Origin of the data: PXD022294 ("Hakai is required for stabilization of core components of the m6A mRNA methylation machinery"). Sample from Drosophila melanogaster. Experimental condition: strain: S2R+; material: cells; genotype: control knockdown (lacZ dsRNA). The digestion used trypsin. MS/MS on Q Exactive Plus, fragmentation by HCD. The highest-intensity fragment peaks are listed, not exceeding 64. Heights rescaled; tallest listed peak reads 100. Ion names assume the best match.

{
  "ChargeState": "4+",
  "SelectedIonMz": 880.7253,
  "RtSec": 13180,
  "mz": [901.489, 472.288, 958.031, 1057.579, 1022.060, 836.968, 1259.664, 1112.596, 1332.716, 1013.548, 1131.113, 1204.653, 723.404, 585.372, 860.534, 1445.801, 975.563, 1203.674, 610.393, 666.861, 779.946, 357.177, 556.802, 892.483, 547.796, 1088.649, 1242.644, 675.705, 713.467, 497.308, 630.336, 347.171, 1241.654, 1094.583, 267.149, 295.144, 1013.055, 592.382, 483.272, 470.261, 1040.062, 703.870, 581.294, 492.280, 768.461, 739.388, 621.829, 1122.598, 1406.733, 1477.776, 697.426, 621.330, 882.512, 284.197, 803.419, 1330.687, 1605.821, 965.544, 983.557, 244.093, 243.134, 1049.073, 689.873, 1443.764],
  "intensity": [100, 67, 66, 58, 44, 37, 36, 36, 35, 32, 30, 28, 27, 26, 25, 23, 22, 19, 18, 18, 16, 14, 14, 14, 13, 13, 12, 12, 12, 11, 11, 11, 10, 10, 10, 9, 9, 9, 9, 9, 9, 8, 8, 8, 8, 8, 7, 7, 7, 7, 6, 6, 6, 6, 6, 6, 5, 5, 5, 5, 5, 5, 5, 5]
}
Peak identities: -
Suggested sequence: unassigned